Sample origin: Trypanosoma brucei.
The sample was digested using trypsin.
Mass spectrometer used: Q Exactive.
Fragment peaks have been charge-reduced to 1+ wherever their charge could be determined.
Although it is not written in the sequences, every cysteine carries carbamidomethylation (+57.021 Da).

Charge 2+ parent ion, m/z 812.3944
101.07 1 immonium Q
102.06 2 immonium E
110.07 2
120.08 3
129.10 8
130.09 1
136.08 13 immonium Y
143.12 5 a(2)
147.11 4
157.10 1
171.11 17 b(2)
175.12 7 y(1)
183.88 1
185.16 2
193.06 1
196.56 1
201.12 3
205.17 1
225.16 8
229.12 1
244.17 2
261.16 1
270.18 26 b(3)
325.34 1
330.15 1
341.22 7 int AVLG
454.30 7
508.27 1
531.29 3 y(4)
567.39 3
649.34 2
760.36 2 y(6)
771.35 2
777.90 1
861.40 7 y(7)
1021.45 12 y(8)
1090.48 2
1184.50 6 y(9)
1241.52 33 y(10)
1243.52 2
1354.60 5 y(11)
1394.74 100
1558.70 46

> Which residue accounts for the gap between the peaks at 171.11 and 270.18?
Here the gap is 99.07, a match for valine (V) with its residue mass of 99.07.

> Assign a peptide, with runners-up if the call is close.
VAVLGYCTNDEQVR
Est. probability: 99%
Lower-ranked matches: nothing close